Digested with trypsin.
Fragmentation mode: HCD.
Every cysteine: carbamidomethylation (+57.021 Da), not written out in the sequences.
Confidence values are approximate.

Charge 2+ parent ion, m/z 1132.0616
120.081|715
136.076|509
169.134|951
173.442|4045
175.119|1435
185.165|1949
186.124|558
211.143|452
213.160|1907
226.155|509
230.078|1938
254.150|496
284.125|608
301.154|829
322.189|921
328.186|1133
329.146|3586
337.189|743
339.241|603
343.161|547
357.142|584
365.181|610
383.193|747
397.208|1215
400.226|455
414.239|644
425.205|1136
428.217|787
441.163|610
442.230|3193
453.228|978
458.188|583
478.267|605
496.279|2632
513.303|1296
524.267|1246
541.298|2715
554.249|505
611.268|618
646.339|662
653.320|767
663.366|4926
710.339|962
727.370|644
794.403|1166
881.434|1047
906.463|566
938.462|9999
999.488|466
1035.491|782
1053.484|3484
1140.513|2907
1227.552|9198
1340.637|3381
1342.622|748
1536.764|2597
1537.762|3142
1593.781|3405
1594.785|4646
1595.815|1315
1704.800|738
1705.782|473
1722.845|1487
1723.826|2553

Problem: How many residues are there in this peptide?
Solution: The peptide is 21 residues long.

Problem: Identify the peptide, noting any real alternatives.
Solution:
- LVDNVEGPVISSN[Deamidated]GSMPLMFR: 99%

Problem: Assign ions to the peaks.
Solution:
  175.119 y1 +R
  322.189 y2 +F
  453.228 y3 +M
  663.366 y5 +PL
  794.403 y6 +M
  881.434 y7 +S
  938.462 y8 +G
  1053.484 y9 +N[Deamidated]
  1140.513 y10 +S
  1227.552 y11 +S
  1340.637 y12 +I
  1536.764 y14 +PV
  1593.781 y15 +G
  213.160 b2 +LV
  328.186 b3 +D
  442.230 b4 +N
  541.298 b5 +V
  727.370 b7 +EG
  646.339 y5-NH3
  1704.800 y16-H2O
  1705.782 y16-NH3
  425.205 b4-NH3
  524.267 b5-NH3
  653.320 b6-NH3
  710.339 b7-NH3
  906.463 b9-NH3
  185.165 a2
  414.239 a4
  513.303 a5
  211.143 int. PL
  230.078 int. DN
  254.150 int. GPV
  284.125 int. EGP
  329.146 int. VDN
  343.161 int. NVE
  383.193 int. VEGP
  428.217 int. VDNV
  458.188 int. DNVE
  120.081 F immonium
  1537.762 y14 M+1
  1594.785 y15 M+1

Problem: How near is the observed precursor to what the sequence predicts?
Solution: The error is +2.7 ppm relative to the theoretical m/z of 1132.0585.

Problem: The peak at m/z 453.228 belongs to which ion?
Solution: m/z 453.228 is identified as y3, representing the last 3 residues (MFR), charge 1+.

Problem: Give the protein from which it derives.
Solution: Spindle and centriole-associated protein 1 (Spice1, Q8C804), residues 477 to 497.

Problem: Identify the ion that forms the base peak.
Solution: Peak at m/z 938.462, assigned y8: the last 8 residues (GSMPLMFR), charge 1+.